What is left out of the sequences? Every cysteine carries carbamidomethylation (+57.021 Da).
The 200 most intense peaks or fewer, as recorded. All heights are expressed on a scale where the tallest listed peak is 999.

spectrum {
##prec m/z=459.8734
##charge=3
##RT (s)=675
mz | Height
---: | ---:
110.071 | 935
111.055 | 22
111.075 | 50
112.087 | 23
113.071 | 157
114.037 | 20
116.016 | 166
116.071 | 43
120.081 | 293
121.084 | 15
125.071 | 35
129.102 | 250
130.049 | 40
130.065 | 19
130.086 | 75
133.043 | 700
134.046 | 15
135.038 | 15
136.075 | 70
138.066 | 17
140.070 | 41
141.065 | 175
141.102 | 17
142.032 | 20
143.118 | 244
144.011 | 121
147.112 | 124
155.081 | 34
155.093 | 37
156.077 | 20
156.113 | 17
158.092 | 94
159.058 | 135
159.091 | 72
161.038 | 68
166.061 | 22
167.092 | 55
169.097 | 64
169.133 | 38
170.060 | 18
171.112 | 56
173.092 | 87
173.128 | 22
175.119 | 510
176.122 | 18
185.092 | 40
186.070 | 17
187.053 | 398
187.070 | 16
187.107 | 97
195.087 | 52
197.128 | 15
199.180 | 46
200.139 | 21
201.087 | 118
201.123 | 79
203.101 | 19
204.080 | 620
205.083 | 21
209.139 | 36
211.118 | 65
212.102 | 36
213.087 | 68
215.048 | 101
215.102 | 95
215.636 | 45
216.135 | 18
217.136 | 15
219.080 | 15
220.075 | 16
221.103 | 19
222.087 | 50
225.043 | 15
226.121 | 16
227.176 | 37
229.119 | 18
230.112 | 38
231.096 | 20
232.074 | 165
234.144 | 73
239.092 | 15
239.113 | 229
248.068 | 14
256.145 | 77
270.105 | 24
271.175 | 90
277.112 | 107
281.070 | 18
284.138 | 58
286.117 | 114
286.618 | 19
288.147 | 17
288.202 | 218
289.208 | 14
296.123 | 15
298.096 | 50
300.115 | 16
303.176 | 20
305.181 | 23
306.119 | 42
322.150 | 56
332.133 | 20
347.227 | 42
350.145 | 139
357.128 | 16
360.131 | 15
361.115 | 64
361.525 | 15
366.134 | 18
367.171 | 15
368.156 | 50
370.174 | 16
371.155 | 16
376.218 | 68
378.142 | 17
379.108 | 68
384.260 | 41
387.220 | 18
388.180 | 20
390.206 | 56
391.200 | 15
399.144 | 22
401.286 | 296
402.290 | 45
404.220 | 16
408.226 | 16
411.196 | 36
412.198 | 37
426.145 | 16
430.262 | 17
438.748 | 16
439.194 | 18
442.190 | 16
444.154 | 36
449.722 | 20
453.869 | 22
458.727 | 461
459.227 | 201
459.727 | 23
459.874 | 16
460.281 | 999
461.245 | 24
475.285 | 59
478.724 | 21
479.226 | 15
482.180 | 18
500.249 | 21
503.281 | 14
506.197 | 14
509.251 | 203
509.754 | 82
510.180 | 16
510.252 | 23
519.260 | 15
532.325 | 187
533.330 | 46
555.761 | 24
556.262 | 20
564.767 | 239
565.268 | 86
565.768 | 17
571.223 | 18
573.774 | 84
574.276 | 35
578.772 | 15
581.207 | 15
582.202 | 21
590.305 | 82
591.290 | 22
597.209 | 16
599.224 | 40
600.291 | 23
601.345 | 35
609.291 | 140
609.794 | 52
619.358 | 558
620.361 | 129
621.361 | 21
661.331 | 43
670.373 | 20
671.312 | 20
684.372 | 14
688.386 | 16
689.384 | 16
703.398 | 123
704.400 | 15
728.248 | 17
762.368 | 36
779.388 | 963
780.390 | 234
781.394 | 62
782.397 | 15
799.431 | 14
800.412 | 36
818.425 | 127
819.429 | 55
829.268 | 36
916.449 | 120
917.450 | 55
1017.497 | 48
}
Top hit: CAETHCSMLLR
Assignment confidence: 0.99
Other possibilities: none close
Modifications: only the fixed ones; Chemical formula: C54H92N18O18S3; Error: -1.1 ppm; Intensity explained: 53%; Organism: Homo sapiens; Measured neutral mass: 1376.598 Da
Labelled peaks: 110.071 is imm(H), 111.075 is imm(H) M+1, 112.087 is imm(R-NH3), 133.043 is a1, 134.046 is a1 M+1, 158.092 is y1-NH3, 173.092 is internal AE-CO, 175.119 is y1, 176.122 is y1 M+1, 199.180 is internal LL-CO, 201.087 is internal AE, 203.101 is internal ET-CO, 204.080 is a2, 205.083 is a2 M+1, 211.118 is internal TH-CO, 213.087 is internal ET-H2O, 219.080 is internal SM, 220.075 is internal CS-CO, 221.103 is internal TH-H2O, 227.176 is internal LL, 231.096 is internal ET, 232.074 is b2, 239.113 is internal TH, 248.068 is internal CS, 271.175 is y2-NH3, 288.202 is y2, 289.208 is y2 M+1, 298.096 is internal HC, 300.115 is b5 2+, 350.145 is internal ETH-H2O, 361.115 is b3, 368.156 is internal ETH, 379.108 is internal CSM, 384.260 is y3-NH3, 399.144 is internal THC, 401.286 is y3, 402.290 is y3 M+1, 439.194 is internal AETH, 444.154 is b4-H2O, 449.722 is y7-H2O 2+, 453.869 is parent-H2O 3+, 459.874 is parent 3+, 500.249 is y8-H2O 2+, 509.251 is y8 2+, 509.754 is y8 2+ M+1, 510.252 is y8 2+ M+2, 532.325 is y4, 533.330 is y4 M+1, 564.767 is y9-H2O 2+, 565.268 is y9-H2O 2+ M+1, 565.768 is y9-H2O 2+ M+2, 573.774 is y9 2+, 574.276 is y9 2+ M+1, 581.207 is b5-H2O, 599.224 is b5, 600.291 is y10-H2O 2+, 601.345 is y5-H2O, 609.291 is y10 2+, 609.794 is y10 2+ M+1, 619.358 is y5, 620.361 is y5 M+1, 621.361 is y5 M+2, 762.368 is y6-NH3, 779.388 is y6, 780.390 is y6 M+1, 781.394 is y6 M+2, 782.397 is y6 M+3, 916.449 is y7, 917.450 is y7 M+1, 1017.497 is y8

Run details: Organism(s): Homo sapiens. Synthetic kallikrein peptides and digested biological samples (seminal plasma, sweat) analysed on Q Exactive Plus; KLK4 immunoenrichment of seminal plasma. Fragmentation was done with HCD.